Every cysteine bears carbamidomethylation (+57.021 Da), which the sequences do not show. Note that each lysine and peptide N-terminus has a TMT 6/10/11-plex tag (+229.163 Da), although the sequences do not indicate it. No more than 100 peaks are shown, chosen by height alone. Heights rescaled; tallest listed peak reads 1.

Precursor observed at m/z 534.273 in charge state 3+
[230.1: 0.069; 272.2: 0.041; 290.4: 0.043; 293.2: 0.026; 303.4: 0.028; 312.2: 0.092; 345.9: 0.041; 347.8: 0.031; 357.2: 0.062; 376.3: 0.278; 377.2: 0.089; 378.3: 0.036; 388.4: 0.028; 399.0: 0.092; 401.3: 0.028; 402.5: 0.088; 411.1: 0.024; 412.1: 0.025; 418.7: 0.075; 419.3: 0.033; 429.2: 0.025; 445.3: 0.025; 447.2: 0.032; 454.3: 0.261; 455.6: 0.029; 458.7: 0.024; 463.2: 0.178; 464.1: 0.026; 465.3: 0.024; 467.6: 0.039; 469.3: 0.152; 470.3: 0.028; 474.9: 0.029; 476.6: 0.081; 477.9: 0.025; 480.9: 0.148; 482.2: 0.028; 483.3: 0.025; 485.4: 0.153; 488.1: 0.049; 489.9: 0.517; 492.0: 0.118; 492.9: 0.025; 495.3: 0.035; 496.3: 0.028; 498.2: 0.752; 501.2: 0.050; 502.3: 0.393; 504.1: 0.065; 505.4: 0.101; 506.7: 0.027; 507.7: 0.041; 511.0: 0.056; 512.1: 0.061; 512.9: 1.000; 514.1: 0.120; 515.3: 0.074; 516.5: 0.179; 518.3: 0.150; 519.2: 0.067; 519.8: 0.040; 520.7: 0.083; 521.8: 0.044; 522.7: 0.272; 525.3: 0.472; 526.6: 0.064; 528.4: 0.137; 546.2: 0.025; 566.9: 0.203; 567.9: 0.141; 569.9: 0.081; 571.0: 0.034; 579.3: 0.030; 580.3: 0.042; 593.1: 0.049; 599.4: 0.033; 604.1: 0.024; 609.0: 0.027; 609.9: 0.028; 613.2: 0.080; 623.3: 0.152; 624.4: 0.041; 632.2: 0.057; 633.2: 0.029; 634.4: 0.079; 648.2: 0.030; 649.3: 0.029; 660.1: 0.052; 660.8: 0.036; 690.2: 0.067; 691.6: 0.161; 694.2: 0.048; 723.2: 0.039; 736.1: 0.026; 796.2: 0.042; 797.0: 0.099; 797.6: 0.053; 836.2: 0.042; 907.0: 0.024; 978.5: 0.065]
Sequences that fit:
1. EGQYEAACSK (confidence 0.90)
Modifications: only the fixed ones
Theoretical neutral mass: 1599.7969 Da
Share of listed intensity explained: 22%
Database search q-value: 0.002
Fragment assignments: 376.3 y1 | 463.2 y2 | 623.3 y3 | 312.2 y3²⁺ | 694.2 y4 | 454.3 b6²⁺ | 978.5 b7 | 489.9 b7²⁺ | 569.9 b8²⁺ | 480.9 b7-H2O²⁺ | 528.4 prec-H2O³⁺ | 377.2 y1 13C | 464.1 y2 13C | 624.4 y3 13C

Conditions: Sample: Homo sapiens. Recorded for this sample: run type: fraction series; material: hiPSC-derived pancreatic endocrine cells and adult pancreatic islets (mixed in TMT pool); extract: basic pH reversed-phase peptide fraction. Proteins were subjected to digestion with trypsin. Acquisition: CID on Orbitrap Fusion. Fragment tolerance: 0.5 m/z.